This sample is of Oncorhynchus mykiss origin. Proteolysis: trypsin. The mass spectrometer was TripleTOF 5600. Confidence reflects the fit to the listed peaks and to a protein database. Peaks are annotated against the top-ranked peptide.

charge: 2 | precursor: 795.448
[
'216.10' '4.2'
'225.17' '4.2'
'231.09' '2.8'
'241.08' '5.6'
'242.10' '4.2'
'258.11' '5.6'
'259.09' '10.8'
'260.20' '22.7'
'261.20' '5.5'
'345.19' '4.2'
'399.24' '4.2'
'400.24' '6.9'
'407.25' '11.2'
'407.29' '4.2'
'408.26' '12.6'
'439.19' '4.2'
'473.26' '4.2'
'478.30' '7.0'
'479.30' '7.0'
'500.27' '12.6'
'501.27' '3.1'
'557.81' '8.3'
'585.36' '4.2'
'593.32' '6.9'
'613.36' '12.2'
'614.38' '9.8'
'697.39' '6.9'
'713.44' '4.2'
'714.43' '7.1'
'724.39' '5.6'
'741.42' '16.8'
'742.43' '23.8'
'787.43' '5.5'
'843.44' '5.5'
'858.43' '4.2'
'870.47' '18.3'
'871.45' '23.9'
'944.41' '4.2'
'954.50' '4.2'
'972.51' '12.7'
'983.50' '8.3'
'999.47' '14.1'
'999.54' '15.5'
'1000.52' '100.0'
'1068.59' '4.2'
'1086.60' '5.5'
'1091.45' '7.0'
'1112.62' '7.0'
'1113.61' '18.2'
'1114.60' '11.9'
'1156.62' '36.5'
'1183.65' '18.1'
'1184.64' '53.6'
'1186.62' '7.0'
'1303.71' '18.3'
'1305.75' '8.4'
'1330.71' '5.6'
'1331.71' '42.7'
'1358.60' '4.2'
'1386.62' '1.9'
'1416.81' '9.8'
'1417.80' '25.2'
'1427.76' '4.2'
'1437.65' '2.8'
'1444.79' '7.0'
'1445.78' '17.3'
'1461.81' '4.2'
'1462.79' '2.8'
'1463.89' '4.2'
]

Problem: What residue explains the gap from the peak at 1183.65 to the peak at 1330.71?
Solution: Gap: 147.06 | Match: phenylalanine (F) | Residue mass: 147.07

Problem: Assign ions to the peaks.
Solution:
* 260.20 = y2 +LK
* 478.30 = y4 +AF
* 399.24 = b3 +RIE
* 500.27 = b4 +T
* 613.36 = b5 +L
* 741.42 = b6 +Q
* 870.47 = b7 +E
* 1183.65 = b10 +EIA
* 1330.71 = b11 +F
* 724.39 = b6-NH3

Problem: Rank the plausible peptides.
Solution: RIETLQEEIAFLK
Conf.: confident